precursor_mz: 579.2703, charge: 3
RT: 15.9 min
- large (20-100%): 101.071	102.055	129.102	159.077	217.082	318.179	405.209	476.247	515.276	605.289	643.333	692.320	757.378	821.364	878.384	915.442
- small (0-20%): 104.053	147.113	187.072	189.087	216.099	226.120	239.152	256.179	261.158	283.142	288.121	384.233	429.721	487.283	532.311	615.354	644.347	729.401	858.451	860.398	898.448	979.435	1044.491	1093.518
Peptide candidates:
1. VRQMQNTGESEASGNK	99%
Modifications: none; Elemental formula: C67H114N24O28S; Calculated mass: 1734.7955 Da; Error: -3.7 ppm; Backbone bonds with an ion: 14 of 15; From protein: Interferon-induced protein with tetratricopeptide repeats 3 (IFIT3, O14879); Protein positions: 289-304; Organism: Homo sapiens; Observed mass: 1734.789 Da
Matched peaks: 101.071 is immonium Q, 102.055 is immonium E, 104.053 is immonium M, 129.102 is y_1-H2O, 147.113 is y_1, 159.077 is TG internal, 187.072 is GE internal, 189.087 is ES-CO internal, 216.099 is NT internal, 217.082 is ES internal, 239.152 is b_2-NH3, 256.179 is b_2, 261.158 is y_2, 288.121 is TGE internal, 318.179 is y_3, 384.233 is b_3, 405.209 is y_4, 429.721 is b_7++, 476.247 is y_5, 487.283 is a_4, 515.276 is b_4, 605.289 is y_6, 643.333 is b_5, 692.320 is y_7, 757.378 is b_6, 821.364 is y_8, 878.384 is y_9, 915.442 is b_8, 979.435 is y_10, 1044.491 is b_9

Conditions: The analysed material came from Homo sapiens. Digestion enzyme: trypsin. How were the ions fragmented? By HCD.